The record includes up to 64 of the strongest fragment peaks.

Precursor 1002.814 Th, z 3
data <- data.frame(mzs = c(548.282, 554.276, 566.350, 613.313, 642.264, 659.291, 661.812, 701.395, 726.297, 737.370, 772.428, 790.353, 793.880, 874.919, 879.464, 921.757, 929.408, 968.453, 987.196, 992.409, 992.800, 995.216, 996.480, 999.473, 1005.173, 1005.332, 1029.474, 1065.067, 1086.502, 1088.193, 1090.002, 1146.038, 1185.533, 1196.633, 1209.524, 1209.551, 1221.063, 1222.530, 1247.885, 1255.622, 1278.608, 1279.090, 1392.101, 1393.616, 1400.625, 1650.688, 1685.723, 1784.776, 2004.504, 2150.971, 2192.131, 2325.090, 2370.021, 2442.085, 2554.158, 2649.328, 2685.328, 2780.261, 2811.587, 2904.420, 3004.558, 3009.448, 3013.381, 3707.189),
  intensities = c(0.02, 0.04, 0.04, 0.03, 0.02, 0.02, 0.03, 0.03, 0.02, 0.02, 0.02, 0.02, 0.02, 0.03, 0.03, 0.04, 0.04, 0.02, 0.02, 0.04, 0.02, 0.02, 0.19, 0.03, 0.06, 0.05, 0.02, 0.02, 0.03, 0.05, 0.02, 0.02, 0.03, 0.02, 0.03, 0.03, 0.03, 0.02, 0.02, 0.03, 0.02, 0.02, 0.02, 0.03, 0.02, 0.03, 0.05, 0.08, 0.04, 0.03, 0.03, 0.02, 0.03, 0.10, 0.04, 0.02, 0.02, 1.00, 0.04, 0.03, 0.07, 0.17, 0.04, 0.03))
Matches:
1) LLPEIAAMESEHNPSEYVVC[Carbamidomethyl]FLGGSEK | 0.90
Elemental formula: C132H204N32O44S2; Calculated mass: 3005.4151 Da; Intensity explained: 44%; Neutral mass: 3005.420 Da; Stretches of unproven order: P3-E4, A7-E16, V19-C20, F21-K27
Explained peaks:
y10(2+): 548.282
b5: 566.350
y7: 737.370
b16(2+): 874.919
y9: 996.480
y21(2+): 1185.533
y22(2+): 1221.063
y19-NH3: 2150.971
y21: 2370.021
y23: 2554.158
y25: 2780.261

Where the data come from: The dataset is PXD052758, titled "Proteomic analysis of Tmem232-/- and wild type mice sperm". The analysed material came from Mus musculus. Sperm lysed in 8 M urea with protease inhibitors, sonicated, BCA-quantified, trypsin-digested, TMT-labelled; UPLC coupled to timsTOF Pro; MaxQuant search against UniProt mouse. Recorded for this sample: material: sperm from caudal epididymis; time: 8 weeks old; multiplexed genotypes: Tmem232 knockout and wild type. The digestion used trypsin. The peptides were measured on timsTOF Pro. Multiply charged fragments may be listed at their singly charged m/z, since the data were charge-deconvoluted.